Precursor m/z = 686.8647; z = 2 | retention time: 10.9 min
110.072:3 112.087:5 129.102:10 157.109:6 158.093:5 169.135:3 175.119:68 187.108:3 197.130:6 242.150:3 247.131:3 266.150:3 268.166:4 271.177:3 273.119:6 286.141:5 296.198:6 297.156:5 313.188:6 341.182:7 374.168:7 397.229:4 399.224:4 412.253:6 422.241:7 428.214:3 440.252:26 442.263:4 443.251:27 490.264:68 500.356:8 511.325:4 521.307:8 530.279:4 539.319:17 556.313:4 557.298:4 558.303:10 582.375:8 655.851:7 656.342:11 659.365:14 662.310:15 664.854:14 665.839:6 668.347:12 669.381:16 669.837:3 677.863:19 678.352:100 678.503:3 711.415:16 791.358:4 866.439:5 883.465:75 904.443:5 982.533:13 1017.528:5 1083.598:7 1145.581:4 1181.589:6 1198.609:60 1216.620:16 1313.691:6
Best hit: RAQLIEGDVTDR
Match probability: 99%
Elemental formula: C56H97N19O21 | Calculated mass: 1371.7106 Da | Error: +3.1 ppm | Share of listed intensity explained: 64% | From protein: Predicted transcriptional regulator with C-terminal CBS domains (SAMN02745219_02273, A0A1M6ICU8) | Residues: 59-70 | Observed mass: 1371.715 Da | Termini: one end was not made by the enzyme | Stretches of unproven order: G7-D8, T10-D11
Fragment annotation:
110.072 3 n/a
112.087 5 imm. R-NH3
129.102 10 n/a
157.109 6 y1-H2O
158.093 5 y1-NH3
169.135 3 n/a
175.119 68 y1
187.108 3 n/a
197.130 6 n/a
242.150 3 int(QL)
247.131 3 n/a
266.150 3 n/a
268.166 4 n/a
271.177 3 n/a
273.119 6 y2-NH3
286.141 5 n/a
296.198 6 n/a
297.156 5 n/a
313.188 6 int(AQL)
341.182 7 n/a
374.168 7 y3-NH3
397.229 4 n/a
399.224 4 n/a
412.253 6 n/a
422.241 7 n/a
428.214 3 n/a
440.252 26 n/a
442.263 4 n/a
443.251 27 n/a
490.264 68 y4
500.356 8 n/a
511.325 4 n/a
521.307 8 n/a
530.279 4 n/a
539.319 17 n/a
556.313 4 n/a
557.298 4 n/a
558.303 10 n/a
582.375 8 b5
655.851 7 n/a
656.342 11 n/a
659.365 14 n/a
662.310 15 y6
664.854 14 n/a
665.839 6 n/a
668.347 12 n/a
669.381 16 n/a
669.837 3 n/a
677.863 19 precursor-H2O^2
678.352 100 precursor-NH3^2
678.503 3 n/a
711.415 16 b6
791.358 4 y7
866.439 5 b8-NH3
883.465 75 b8
904.443 5 y8
982.533 13 b9
1017.528 5 y9
1083.598 7 n/a
1145.581 4 y10
1181.589 6 b11-NH3
1198.609 60 b11
1216.620 16 y11
1313.691 6 n/a

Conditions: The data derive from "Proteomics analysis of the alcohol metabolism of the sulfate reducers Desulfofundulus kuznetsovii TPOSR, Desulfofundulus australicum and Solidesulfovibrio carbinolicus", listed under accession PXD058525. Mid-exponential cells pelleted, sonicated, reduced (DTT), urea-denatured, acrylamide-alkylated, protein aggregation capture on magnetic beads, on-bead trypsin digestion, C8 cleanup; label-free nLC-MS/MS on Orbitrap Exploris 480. Sample details: organism: Desulfofundulus kuznetsovii; strain: TPOSR; material: cells; genotype: wild type; treatment: electron donor: lactate (control); dose: 20 mM; time: mid-exponential phase; setting: 55 °C. Enzyme used for proteolysis: trypsin. Mass spectrometer: Orbitrap Exploris 480. Fragmentation method: HCD.